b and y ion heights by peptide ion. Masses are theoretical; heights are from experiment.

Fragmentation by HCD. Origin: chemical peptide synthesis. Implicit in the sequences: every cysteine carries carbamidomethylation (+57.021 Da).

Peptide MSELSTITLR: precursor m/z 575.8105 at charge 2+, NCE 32
175.119 25 y1
219.080 20 b2
288.203 4 y2
348.122 28 b3
389.251 17 y3
461.206 3 b4
502.335 14 y4
603.382 33 y5
690.414 100 y6
803.499 43 y7
932.541 34 y8
1019.573 39 y9

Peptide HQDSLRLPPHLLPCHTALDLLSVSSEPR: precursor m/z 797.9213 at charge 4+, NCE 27
175.119 10 y1
266.125 12 b2
272.172 39 y2
401.214 6 y3
474.257 6 b8²⁺
488.246 22 y4
522.783 4 b9²⁺
555.628 4 b14³⁺
575.278 58 y5
591.312 18 b10²⁺
601.314 13 b15³⁺
632.328 5 y17³⁺
634.997 27 b16³⁺
647.854 14 b11²⁺
658.676 26 b17³⁺
674.347 32 y6
696.370 23 b18³⁺
704.396 25 b12²⁺
734.713 99 b19³⁺
737.369 5 b6
761.379 100 y7
762.904 5 y14²⁺
772.407 51 b20³⁺
780.411 19 y21³⁺
810.102 19 b21³⁺
832.938 7 b14²⁺
839.113 10 b22³⁺
874.463 42 y8
891.446 12 y16²⁺
901.468 15 b15²⁺
947.506 6 b8
975.187 7 y26³⁺
987.547 19 y9
1101.565 7 b19²⁺
1102.574 28 y10
1158.108 8 b20²⁺
1215.658 15 y11
1286.695 9 y12

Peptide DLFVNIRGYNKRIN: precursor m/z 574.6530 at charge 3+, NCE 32
133.061 1 y1
229.118 21 b2
246.145 1 y2
376.187 6 b3
402.246 1 y3
475.255 1 b4
510.789 2 y8²⁺
530.341 1 y4
567.331 5 y9²⁺
624.352 40 y10²⁺
644.384 1 y5
673.886 62 y11²⁺
738.907 34 b12²⁺
747.420 100 y12²⁺
795.449 1 b13²⁺
803.962 1 y13²⁺
864.469 2 y7

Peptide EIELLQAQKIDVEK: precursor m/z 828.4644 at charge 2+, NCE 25
147.113 43 y1
243.134 50 b2
276.155 54 y2
372.177 100 b3
375.224 54 y3
485.261 77 b4
490.251 45 y4
529.796 6 y9²⁺
586.338 20 y10²⁺
598.345 41 b5
603.335 24 y5
641.356 8 b11²⁺
642.880 49 y11²⁺
690.890 2 b12²⁺
707.401 60 y12²⁺
726.403 17 b6
731.430 28 y6
763.943 11 y13²⁺
797.440 30 b7
859.488 34 y7
925.499 12 b8
930.525 79 y8
1053.594 2 b9
1058.584 89 y9
1166.678 17 b10
1171.668 53 y10
1281.705 27 b11
1284.752 17 y11
1380.773 13 b12
1413.795 12 y12
1509.816 9 b13

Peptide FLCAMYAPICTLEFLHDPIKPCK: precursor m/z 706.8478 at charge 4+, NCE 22
147.113 21 y1
261.160 53 b2
421.190 25 b3
492.228 13 b4
533.285 9 y13³⁺
554.303 17 y9²⁺
586.629 13 y14³⁺
623.268 22 b5
627.837 11 y10²⁺
656.674 100 y16³⁺
680.353 47 y17³⁺
692.358 23 y11²⁺
734.708 31 y18³⁺
748.900 16 y12²⁺
778.388 21 y19³⁺
786.331 23 b6
799.424 26 y13²⁺
802.067 14 y20³⁺
855.410 75 y21³⁺
857.368 33 b7
879.439 56 y14²⁺
984.508 68 y16²⁺
1020.026 11 y17²⁺

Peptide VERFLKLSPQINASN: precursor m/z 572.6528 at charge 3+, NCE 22
133.061 75 y1
220.093 22 y2
229.118 1 b2
291.130 4 y3
385.219 2 b3
387.237 1 b6²⁺
405.173 3 y4
443.779 1 b7²⁺
487.295 5 b8²⁺
518.257 1 y5
532.288 1 b4
535.821 1 b9²⁺
599.851 14 b10²⁺
645.372 7 b5
656.393 20 b11²⁺
713.414 21 b12²⁺
743.368 1 y7
748.933 49 b13²⁺
773.467 1 b6
792.449 100 b14²⁺
886.551 1 b7
973.583 1 b8
1198.694 1 b10

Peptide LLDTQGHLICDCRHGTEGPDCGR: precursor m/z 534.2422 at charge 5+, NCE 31
175.119 17 y1
227.175 54 b2
232.140 15 y2
302.629 91 y5²⁺
331.140 39 y6²⁺
392.171 100 y3
467.863 35 y12³⁺
507.198 81 y4
604.251 50 y5
661.272 73 y6
699.632 75 y18³⁺
701.291 27 y12²⁺
742.318 29 y19³⁺
765.389 18 b7
776.000 70 y20³⁺
790.315 19 y7
814.343 64 y21³⁺
838.820 30 y14²⁺
895.362 24 y15²⁺

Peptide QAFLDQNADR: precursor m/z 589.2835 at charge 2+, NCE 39
175.119 100 y1
200.103 26 b2
290.146 10 y2
302.146 6 y5²⁺
347.171 19 b3
361.183 16 y3
475.226 23 y4
603.284 84 y5
718.311 84 y6
831.396 43 y7
978.464 45 y8
1049.501 11 y9

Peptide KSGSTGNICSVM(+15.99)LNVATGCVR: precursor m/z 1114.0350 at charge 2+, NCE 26
175.119 39 y1
434.218 13 y3
461.235 16 b5
491.239 39 y4
592.287 35 y5
632.300 31 b7
663.324 100 y6
745.384 57 b8
762.393 29 y7
876.436 62 y8
905.415 28 b9
989.520 39 y9
992.447 19 b10
1006.472 22 y19²⁺
1049.988 42 y20²⁺
1091.515 49 b11
1136.555 60 y10
1235.624 21 y11
1238.550 15 b12
1322.656 43 y12
1351.634 16 b13
1482.686 91 y13
1564.746 18 b15
1595.770 24 y14
1766.835 15 y16